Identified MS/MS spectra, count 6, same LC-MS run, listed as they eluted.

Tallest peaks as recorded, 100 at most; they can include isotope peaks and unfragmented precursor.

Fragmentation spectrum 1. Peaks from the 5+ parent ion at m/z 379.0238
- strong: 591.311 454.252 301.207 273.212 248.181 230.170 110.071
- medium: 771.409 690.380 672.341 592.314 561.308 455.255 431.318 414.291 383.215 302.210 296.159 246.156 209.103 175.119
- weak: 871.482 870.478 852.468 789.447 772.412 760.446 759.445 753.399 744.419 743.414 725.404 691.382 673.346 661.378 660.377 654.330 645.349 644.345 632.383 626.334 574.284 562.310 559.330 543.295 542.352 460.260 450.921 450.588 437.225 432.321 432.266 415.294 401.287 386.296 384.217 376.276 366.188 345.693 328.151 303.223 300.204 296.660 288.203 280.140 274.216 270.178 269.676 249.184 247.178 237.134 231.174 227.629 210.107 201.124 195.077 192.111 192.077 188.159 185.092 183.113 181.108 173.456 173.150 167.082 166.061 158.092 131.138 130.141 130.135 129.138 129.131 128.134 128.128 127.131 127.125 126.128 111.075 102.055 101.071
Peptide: [TMT6plex]-ARALQTTEVVHAHAR isolated at M+2, 90%
From protein: Tektin-like protein 1 (TEKTL1, Q8IYK2); Neutral mass: 1890.083 Da (M+2 peak)
Labelled peaks: {"175.119": "y(1)", "246.156": "y(2)", "383.215": "y(3)", "192.111": "y(3)++", "454.252": "y(4)", "227.629": "y(4)++", "591.311": "y(5)", "296.159": "y(5)++", "690.380": "y(6)", "345.693": "y(6)++", "789.447": "y(7)", "301.207": "b(1)", "158.092": "y(1)-NH3", "366.188": "y(3)-NH3", "437.225": "y(4)-NH3", "574.284": "y(5)-NH3", "273.212": "a(1)", "181.108": "internal HA-CO", "209.103": "internal HA", "237.134": "internal VH", "280.140": "internal AHA", "101.071": "immonium Q", "102.055": "immonium E", "110.071": "immonium H", "230.170": "whole tag", "126.128": "reporter ion", "127.125": "reporter ion", "127.131": "reporter ion", "128.128": "reporter ion", "128.134": "reporter ion", "129.131": "reporter ion", "129.138": "reporter ion", "130.135": "reporter ion", "130.141": "reporter ion", "131.138": "reporter ion", "111.075": "immonium H isotope", "210.107": "internal HA isotope", "231.174": "whole tag isotope", "274.216": "a(1) isotope", "296.660": "y(5)++ isotope", "302.210": "b(1) isotope", "384.217": "y(3) isotope", "455.255": "y(4) isotope", "592.314": "y(5) isotope", "691.382": "y(6) isotope"}

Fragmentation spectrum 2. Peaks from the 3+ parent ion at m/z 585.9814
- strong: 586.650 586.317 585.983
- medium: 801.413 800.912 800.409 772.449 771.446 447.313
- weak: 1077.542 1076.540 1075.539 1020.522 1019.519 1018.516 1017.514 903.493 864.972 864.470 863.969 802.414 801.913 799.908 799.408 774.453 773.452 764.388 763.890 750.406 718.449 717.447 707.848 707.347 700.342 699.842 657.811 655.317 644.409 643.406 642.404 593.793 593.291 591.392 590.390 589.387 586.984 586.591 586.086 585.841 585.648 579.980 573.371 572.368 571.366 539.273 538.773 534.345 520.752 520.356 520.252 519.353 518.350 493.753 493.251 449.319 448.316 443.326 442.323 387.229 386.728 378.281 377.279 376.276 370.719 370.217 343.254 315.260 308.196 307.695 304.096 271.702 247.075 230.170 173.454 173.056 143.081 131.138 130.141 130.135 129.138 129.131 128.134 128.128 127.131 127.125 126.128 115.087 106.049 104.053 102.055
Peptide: [TMT6plex]-LVEAEMDGAAAAK[TMT6plex], carrying a sodium ion in place of a proton (+21.982 Da) at an undetermined site, 90%
From protein: Outer dense fiber protein 2 (ODF2, Q5BJF6); Neutral mass: 1754.922 Da
Labelled peaks: {"376.276": "y(1)", "447.313": "y(2)", "518.350": "y(3)", "589.387": "y(4)", "717.447": "y(6)", "493.251": "y(8)++", "593.291": "y(10)++", "657.811": "y(11)++", "707.347": "y(12)++", "343.254": "b(1)", "442.323": "b(2)", "571.366": "b(3)", "642.404": "b(4)", "771.446": "b(5)", "315.260": "a(1)", "579.980": "prec-H2O+++", "585.983": "prec+++", "102.055": "immonium E", "104.053": "immonium M", "230.170": "whole tag", "126.128": "reporter ion", "127.125": "reporter ion", "127.131": "reporter ion", "128.128": "reporter ion", "128.134": "reporter ion", "129.131": "reporter ion", "129.138": "reporter ion", "130.135": "reporter ion", "130.141": "reporter ion", "131.138": "reporter ion", "377.279": "y(1) isotope", "378.281": "y(1) 2nd isotope", "443.326": "b(2) isotope", "448.316": "y(2) isotope", "449.319": "y(2) 2nd isotope", "493.753": "y(8)++ isotope", "572.368": "b(3) isotope", "573.371": "b(3) 2nd isotope", "586.317": "prec+++ isotope", "586.650": "prec+++ 2nd isotope", "586.984": "prec+++ 3rd isotope", "593.793": "y(10)++ isotope", "707.848": "y(12)++ isotope", "718.449": "y(6) isotope"}

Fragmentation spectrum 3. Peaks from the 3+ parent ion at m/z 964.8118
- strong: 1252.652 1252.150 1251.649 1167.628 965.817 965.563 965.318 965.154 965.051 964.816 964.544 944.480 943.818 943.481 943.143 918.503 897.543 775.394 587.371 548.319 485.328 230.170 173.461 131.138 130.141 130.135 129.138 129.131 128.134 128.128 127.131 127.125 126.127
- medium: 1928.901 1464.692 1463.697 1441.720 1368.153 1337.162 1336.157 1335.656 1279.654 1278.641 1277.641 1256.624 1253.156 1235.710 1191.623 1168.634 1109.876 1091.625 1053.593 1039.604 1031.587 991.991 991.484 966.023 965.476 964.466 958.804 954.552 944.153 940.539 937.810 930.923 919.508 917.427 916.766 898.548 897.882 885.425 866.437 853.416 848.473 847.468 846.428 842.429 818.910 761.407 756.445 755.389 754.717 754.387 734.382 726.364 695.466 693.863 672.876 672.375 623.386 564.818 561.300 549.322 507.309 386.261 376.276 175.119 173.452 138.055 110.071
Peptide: [TMT6plex]-VK[TMT6plex]EM[Oxidation]DDEEYSC[Carbamidomethyl]IALGEPLYR isolated at M+1, 90%
From protein: PRKCA-binding protein (PICK1, Q9NRD5); Neutral mass: 2891.414 Da (M+1 peak)
Labelled peaks: {"175.119": "y(1)", "548.319": "y(4)", "734.382": "y(6)", "847.468": "y(7)", "918.503": "y(8)", "1031.587": "y(9)", "1191.623": "y(10)", "1278.641": "y(11)", "1441.720": "y(12)", "930.923": "b(11)++", "943.143": "prec-CH4SO+++", "958.804": "prec-NH3+++", "230.170": "whole tag", "126.127": "reporter ion", "127.125": "reporter ion", "127.131": "reporter ion", "128.128": "reporter ion", "128.134": "reporter ion", "129.131": "reporter ion", "129.138": "reporter ion", "130.135": "reporter ion", "130.141": "reporter ion", "131.138": "reporter ion", "549.322": "y(4) isotope", "848.473": "y(7) isotope", "919.508": "y(8) isotope", "943.481": "prec-CH4SO+++ isotope", "943.818": "prec-CH4SO+++ 2nd isotope", "944.153": "prec-CH4SO+++ 3rd isotope", "1279.654": "y(11) isotope"}

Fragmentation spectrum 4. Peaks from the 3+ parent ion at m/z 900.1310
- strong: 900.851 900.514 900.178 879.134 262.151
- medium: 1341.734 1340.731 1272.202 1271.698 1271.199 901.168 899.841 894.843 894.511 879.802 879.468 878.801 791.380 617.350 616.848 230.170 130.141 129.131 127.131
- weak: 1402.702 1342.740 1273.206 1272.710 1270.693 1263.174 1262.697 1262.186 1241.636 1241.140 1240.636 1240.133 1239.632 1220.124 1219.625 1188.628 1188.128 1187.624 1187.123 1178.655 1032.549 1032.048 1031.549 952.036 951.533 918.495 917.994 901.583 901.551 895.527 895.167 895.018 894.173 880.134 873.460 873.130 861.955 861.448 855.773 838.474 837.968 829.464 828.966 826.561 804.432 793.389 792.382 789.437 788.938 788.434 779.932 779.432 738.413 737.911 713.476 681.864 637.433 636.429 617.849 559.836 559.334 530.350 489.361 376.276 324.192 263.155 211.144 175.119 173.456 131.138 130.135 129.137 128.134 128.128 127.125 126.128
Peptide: [TMT6plex]-TSNK[TMT6plex]IDDIETVINM[Oxidation]LC[Carbamidomethyl]N[Deamidated]SR, 99%
From protein: Sperm equatorial segment protein 1 (SPESP1, Q6UW49); Neutral mass: 2697.371 Da
Labelled peaks: {"175.119": "y(1)", "262.151": "y(2)", "559.334": "b(6)++", "616.848": "b(7)++", "737.911": "b(9)++", "788.434": "b(10)++", "837.968": "b(11)++", "894.511": "b(12)++", "951.533": "b(13)++", "1402.702": "y(12)-CH4SO", "779.432": "b(10)-H2O++", "828.966": "b(11)-H2O++", "878.801": "prec-CH4SO+++", "230.170": "whole tag", "126.128": "reporter ion", "127.125": "reporter ion", "127.131": "reporter ion", "128.128": "reporter ion", "128.134": "reporter ion", "129.131": "reporter ion", "129.137": "reporter ion", "130.135": "reporter ion", "130.141": "reporter ion", "131.138": "reporter ion", "263.155": "y(2) isotope", "559.836": "b(6)++ isotope", "617.350": "b(7)++ isotope", "617.849": "b(7)++ 2nd isotope", "738.413": "b(9)++ isotope", "779.932": "b(10)-H2O++ isotope", "788.938": "b(10)++ isotope", "789.437": "b(10)++ 2nd isotope", "829.464": "b(11)-H2O++ isotope", "838.474": "b(11)++ isotope", "895.018": "b(12)++ isotope", "895.527": "b(12)++ 2nd isotope", "952.036": "b(13)++ isotope"}

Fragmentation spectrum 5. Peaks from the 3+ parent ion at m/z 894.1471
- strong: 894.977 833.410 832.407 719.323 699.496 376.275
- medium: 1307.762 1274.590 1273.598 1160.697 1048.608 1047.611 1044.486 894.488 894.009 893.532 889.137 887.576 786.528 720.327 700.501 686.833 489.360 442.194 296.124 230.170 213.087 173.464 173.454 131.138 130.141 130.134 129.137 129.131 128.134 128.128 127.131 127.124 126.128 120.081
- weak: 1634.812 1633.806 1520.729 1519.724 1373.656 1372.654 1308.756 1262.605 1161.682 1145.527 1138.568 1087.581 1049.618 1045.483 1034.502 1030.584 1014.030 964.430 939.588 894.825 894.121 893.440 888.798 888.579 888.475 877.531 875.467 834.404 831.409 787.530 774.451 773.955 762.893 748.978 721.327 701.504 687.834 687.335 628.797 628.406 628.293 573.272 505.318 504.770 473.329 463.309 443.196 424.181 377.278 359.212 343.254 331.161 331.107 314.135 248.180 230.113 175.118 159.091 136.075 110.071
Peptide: [TMT6plex]-EMNDLPDTQVFIC[Carbamidomethyl]TSPLLK[TMT6plex] isolated at M+1, 99%
From protein: 5'(3')-deoxyribonucleotidase, cytosolic type (NT5C, Q8TCD5); Neutral mass: 2679.419 Da (M+1 peak)
Labelled peaks: {"376.275": "y(1)", "489.360": "y(2)", "699.496": "y(4)", "786.528": "y(5)", "887.576": "y(6)", "1047.611": "y(7)", "1160.697": "y(8)", "1307.762": "y(9)", "359.212": "b(1)", "719.323": "b(4)", "832.407": "b(5)", "1044.486": "b(7)", "1145.527": "b(8)", "1273.598": "b(9)", "1372.654": "b(10)", "1519.724": "b(11)", "1030.584": "y(7)-NH3", "213.087": "internal PD", "230.113": "internal TQ", "296.124": "internal PDT-H2O", "314.135": "internal PDT", "442.194": "internal PDTQ", "120.081": "immonium F", "230.170": "whole tag", "126.128": "reporter ion", "127.124": "reporter ion", "127.131": "reporter ion", "128.128": "reporter ion", "128.134": "reporter ion", "129.131": "reporter ion", "129.137": "reporter ion", "130.134": "reporter ion", "130.141": "reporter ion", "131.138": "reporter ion", "377.278": "y(1) isotope", "443.196": "internal PDTQ isotope", "700.501": "y(4) isotope", "701.504": "y(4) 2nd isotope", "720.327": "b(4) isotope", "721.327": "b(4) 2nd isotope", "787.530": "y(5) isotope", "833.410": "b(5) isotope", "888.579": "y(6) isotope", "1045.483": "b(7) isotope", "1048.608": "y(7) isotope", "1049.618": "y(7) 2nd isotope", "1308.756": "y(9) isotope", "1373.656": "b(10) isotope", "1520.729": "b(11) isotope"}

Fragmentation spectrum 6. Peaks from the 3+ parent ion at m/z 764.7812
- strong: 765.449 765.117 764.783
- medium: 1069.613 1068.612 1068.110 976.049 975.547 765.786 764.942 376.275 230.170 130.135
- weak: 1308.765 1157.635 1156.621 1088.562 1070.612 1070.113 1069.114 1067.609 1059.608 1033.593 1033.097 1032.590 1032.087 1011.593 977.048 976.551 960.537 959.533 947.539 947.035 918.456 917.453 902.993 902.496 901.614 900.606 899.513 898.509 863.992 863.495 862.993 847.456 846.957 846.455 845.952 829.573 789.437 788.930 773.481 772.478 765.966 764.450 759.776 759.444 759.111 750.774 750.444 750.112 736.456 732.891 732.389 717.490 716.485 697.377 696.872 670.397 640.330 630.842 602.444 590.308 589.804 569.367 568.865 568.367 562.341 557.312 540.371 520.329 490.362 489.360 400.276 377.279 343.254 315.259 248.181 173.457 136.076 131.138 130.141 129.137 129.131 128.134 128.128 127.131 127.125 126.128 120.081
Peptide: [TMT6plex]-IGPAPAFTGDTIALNIIK[TMT6plex] and a sodium ion in place of a proton (+21.982 Da), position not fixed by the fragments, 90%
From protein: Fibulin-2 (FBLN2, P98095); Neutral mass: 2291.322 Da
Labelled peaks: {"376.275": "y(1)", "489.360": "y(2)", "602.444": "y(3)", "716.485": "y(4)", "829.573": "y(5)", "900.606": "y(6)", "1308.765": "y(10)", "862.993": "y(14)++", "898.509": "y(15)++", "947.035": "y(16)++", "975.547": "y(17)++", "343.254": "b(1)", "400.276": "b(2)", "568.367": "b(4)", "736.456": "b(6)", "315.259": "a(1)", "540.371": "a(4)", "759.111": "prec-NH3+++", "764.783": "prec+++", "120.081": "immonium F", "230.170": "whole tag", "126.128": "reporter ion", "127.125": "reporter ion", "127.131": "reporter ion", "128.128": "reporter ion", "128.134": "reporter ion", "129.131": "reporter ion", "129.137": "reporter ion", "130.135": "reporter ion", "130.141": "reporter ion", "131.138": "reporter ion", "377.279": "y(1) isotope", "490.362": "y(2) isotope", "717.490": "y(4) isotope", "759.444": "prec-NH3+++ isotope", "759.776": "prec-NH3+++ 2nd isotope", "765.117": "prec+++ isotope", "765.449": "prec+++ 2nd isotope", "765.786": "prec+++ 3rd isotope", "863.495": "y(14)++ isotope", "863.992": "y(14)++ 2nd isotope", "901.614": "y(6) isotope", "947.539": "y(16)++ isotope", "976.049": "y(17)++ isotope", "976.551": "y(17)++ 2nd isotope", "977.048": "y(17)++ 3rd isotope"}

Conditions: The material is from Homo sapiens. Recorded for this sample: material: sperm from semen; clinical group: normal. Cleavage enzyme: trypsin. Data were collected with HCD fragmentation on Orbitrap Fusion.